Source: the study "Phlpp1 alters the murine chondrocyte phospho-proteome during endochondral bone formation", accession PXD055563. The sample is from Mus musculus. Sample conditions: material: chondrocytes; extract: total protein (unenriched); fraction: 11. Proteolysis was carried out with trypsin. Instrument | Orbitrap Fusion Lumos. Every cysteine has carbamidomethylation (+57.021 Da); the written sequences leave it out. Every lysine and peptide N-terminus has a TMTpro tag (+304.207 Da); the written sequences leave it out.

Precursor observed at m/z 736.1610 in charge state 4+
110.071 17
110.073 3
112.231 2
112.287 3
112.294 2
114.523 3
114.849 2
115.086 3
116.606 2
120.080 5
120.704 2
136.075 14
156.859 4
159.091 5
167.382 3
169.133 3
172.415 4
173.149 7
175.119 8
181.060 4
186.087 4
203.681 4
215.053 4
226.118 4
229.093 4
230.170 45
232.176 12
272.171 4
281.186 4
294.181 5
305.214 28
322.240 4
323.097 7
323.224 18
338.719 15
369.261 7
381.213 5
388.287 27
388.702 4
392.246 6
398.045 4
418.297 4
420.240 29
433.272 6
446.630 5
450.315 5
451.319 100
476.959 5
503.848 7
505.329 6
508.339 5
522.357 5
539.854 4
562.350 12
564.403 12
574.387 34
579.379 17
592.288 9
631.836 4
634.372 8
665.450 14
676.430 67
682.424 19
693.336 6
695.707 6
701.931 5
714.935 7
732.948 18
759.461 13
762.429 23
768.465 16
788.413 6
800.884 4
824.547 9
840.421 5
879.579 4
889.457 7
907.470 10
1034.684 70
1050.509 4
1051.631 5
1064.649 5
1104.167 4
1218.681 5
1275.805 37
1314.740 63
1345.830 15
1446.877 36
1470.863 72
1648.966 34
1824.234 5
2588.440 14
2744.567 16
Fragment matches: 451.319 y1 +K, 579.379 y2 +Q, 676.430 y3 +P, 338.719 y3^2, 369.261 b1^2 +K, 824.547 b2 +S, 1034.684 b4 +PL, 574.387 b5^2 +I, 682.424 b7^2 +ES, 732.948 b8^2 +T, 768.465 b9^2 +A, 562.350 y2-NH3, 1345.830 b7-H2O, 1446.877 b8-H2O, 759.461 b9-H2O^2, 305.214 cleaved tag
First choice: KSPLIESTANMENNQPQK
Estimated probability: 0.99
PTMs: only the fixed ones; Chemical formula: C108[13C]21H216N28[15N]6O40S; Calculated mass: 2940.6160 Da; Precursor mass error: -0.4 ppm; Matched intensity: 39%; Bonds covered: 10 of 17; Source protein: Protein phosphatase 1 regulatory subunit 12A (Ppp1r12a, Q9DBR7); Neutral mass: 2940.615 Da